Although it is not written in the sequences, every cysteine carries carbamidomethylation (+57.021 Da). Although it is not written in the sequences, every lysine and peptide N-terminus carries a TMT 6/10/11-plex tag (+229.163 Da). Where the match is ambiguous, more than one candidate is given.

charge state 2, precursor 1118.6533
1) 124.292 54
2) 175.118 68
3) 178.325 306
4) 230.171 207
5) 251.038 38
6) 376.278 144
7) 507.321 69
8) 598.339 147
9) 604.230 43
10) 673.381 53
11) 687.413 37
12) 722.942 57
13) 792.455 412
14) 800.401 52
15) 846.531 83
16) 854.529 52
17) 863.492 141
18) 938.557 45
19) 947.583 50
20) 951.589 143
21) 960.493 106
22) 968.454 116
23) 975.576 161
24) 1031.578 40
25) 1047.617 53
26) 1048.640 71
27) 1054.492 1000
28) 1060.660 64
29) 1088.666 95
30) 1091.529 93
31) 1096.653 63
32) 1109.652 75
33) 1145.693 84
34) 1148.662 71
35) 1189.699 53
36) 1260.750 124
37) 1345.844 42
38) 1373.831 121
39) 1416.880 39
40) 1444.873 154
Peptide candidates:
- MQKEITALAPSTMK, 99%
Modified residues: only the fixed ones; Monoisotopic mass: 2235.2939 Da; Precursor error: -0.8 ppm; Bond coverage: 10 of 13
Annotation:
ion	m/z
cleaved tag	230.171
y1	376.278
y2	507.321
b8^2	687.413
b9^2	722.942
y5	792.455
b3	846.531
y6	863.492
y13^2	938.557
a4	947.583
b4	975.576
y8	1047.617
a5	1060.660
b5	1088.666
parent-18^2	1109.652
y9	1148.662
b6	1189.699
b7	1260.750
a8	1345.844
b8	1373.831
a9	1416.880
b9	1444.873

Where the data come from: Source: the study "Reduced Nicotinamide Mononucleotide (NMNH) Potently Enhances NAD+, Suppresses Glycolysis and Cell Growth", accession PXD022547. Species of origin: Homo sapiens. The sample: material: cultured cells. Protein cleavage by trypsin. Measured on Orbitrap Fusion Lumos (HCD).